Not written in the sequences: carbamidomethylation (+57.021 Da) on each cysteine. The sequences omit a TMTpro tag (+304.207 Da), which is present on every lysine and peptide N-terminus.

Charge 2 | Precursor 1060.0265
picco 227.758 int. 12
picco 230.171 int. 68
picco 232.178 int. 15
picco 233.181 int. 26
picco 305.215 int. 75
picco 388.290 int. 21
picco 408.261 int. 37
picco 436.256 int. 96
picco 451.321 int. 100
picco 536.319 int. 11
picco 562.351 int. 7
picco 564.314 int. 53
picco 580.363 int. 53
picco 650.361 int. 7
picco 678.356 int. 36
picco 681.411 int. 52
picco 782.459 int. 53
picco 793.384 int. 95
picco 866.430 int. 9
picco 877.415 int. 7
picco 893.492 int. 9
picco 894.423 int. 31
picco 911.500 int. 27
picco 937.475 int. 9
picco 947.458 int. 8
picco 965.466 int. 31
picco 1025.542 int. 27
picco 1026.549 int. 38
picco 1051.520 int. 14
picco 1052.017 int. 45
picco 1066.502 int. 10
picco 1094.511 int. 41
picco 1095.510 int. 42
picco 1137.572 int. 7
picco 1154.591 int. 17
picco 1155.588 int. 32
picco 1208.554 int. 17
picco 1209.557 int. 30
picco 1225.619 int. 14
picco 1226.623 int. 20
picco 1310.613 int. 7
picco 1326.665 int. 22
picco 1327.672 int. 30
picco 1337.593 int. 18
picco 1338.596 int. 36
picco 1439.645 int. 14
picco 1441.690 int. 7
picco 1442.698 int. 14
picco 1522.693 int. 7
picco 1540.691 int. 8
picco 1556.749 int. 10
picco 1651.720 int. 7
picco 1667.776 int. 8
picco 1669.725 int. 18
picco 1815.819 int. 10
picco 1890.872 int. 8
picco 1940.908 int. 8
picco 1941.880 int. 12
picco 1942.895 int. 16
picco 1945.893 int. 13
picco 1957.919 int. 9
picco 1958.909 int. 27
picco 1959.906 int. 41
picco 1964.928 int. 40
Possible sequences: {"MQNDTAENETTEK": "99%"}
Molecular formula: C74[13C]14H145N19[15N]4O34S
Calculated mass: 2118.0396 Da
Explained intensity: 64%
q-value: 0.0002
From protein: Caldesmon (CALD1, Q05682)
Location: 137-149
Taxon: Homo sapiens
Order not shown by the fragments: none
Peak identities: 451.321: y1; 580.363: y2; 681.411: y3; 782.459: y4; 911.500: y5; 1025.542: y6; 1154.591: y7; 1225.619: y8; 1326.665: y9; 1441.690: y10; 436.256: b1; 564.314: b2; 678.356: b3; 793.384: b4; 894.423: b5; 965.466: b6; 1094.511: b7; 1208.554: b8; 1337.593: b9; 562.351: y2-H2O; 893.492: y5-H2O; 1137.572: y7-NH3; 947.458: b6-H2O; 1651.720: b12-NH3; 408.261: a1; 536.319: a2; 650.361: a3; 866.430: a5; 937.475: a6; 1051.520: precursor-NH3++; 305.215: whole tag; 1095.510: b7 isotope; 1226.623: y8 isotope; 1327.672: y9 isotope

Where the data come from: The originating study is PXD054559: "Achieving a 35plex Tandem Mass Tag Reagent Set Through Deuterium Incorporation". The analysed material came from Homo sapiens. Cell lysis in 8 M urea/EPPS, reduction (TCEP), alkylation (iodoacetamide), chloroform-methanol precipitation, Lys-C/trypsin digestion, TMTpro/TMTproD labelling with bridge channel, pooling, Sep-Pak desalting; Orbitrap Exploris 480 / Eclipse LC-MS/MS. Recorded for this sample: material: cells. Proteins were digested with trypsin. Note that fragmentation was by HCD.